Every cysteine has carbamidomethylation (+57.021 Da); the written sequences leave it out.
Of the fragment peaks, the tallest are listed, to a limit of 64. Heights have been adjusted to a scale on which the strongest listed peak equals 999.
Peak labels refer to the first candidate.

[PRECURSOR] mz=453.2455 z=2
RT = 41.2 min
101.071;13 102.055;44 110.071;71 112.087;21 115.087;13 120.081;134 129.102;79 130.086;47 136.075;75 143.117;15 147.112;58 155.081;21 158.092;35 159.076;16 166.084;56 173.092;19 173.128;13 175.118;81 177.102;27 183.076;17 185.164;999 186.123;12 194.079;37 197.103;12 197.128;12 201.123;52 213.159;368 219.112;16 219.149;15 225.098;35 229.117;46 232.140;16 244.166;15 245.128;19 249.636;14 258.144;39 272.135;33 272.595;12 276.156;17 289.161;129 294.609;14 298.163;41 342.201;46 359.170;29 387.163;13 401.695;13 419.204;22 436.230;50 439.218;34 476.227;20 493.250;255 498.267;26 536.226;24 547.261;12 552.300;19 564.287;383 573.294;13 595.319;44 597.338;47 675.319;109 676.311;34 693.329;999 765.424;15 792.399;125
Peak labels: 175.118 = y1 +R | 232.140 = y2 +G | 289.161 = y3 +G | 436.230 = y4 +F | 493.250 = y5 +G | 564.287 = y6 +A | 693.329 = y7 +E | 792.399 = y8 +V | 213.159 = b2 +LV | 342.201 = b3 +E | 158.092 = y1-NH3 | 272.135 = y3-NH3 | 419.204 = y4-NH3 | 476.227 = y5-NH3 | 547.261 = y6-NH3 | 675.319 = y7-H2O | 185.164 = a2 | 201.123 = int(VE-CO) | 229.117 = int(VE) | 102.055 = immonium E | 112.087 = immonium R-NH3 | 120.081 = immonium F
Shortlist: {"LVEAGFGGR": "99%"}
Modifications: none
Elemental formula: C40H64N12O12
Calculated monoisotopic mass: 904.4767 Da
Error: -0.2 ppm
Bond coverage: 8 of 8
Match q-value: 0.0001
Order not fixed by the main ion series: none
Apparently also in the isolation window: ERTPLPAPPPER (3+, m/z 453.92): 498.267 = y4 | 595.319 = y5 | 597.338 = b5 | 765.424 = b7

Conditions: Sample origin: Marchantia polymorpha. Sample details: run type: fraction series; material: thallus with rhizoids; pooled conditions: Tak-1, Tak-2, Mpfer-1, Mpmri-1; extract: strong cation exchange fractionation; fraction: SCX fraction 8. Digestion protease: trypsin. How were the spectra acquired? On Q Exactive Plus, using HCD.